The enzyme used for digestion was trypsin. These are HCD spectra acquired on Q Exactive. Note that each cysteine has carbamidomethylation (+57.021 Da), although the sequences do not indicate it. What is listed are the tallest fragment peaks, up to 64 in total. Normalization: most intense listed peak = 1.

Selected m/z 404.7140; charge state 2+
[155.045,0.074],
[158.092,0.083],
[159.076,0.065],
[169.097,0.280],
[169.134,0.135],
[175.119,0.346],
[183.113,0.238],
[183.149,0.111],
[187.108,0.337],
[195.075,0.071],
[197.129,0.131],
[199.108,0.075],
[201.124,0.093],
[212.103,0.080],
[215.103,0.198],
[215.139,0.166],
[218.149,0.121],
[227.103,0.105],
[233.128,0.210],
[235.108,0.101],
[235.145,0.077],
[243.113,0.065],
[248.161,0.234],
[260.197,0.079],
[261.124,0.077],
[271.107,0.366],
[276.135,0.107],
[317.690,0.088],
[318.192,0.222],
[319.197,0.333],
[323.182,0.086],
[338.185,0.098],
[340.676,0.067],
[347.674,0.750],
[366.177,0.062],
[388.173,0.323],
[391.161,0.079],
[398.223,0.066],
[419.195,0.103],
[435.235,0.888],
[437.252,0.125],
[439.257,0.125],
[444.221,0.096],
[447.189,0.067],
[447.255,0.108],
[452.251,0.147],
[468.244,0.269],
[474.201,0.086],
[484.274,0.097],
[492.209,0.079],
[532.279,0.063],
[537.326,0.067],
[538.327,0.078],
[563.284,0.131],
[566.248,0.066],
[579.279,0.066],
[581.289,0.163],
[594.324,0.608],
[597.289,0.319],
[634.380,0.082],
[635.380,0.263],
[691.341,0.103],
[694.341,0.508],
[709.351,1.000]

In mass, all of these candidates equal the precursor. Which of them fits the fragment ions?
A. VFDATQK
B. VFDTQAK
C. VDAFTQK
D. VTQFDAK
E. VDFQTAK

E.

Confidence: secure
Matched peaks: 187.108 (a2) | 201.124 (y2-NH3) | 215.103 (b2) | 218.149 (y2) | 319.197 (y3) | 391.161 (int DFQ) | 447.255 (y4) | 492.209 (int DFQT) | 594.324 (y5) | 691.341 (y6-H2O) | 709.351 (y6)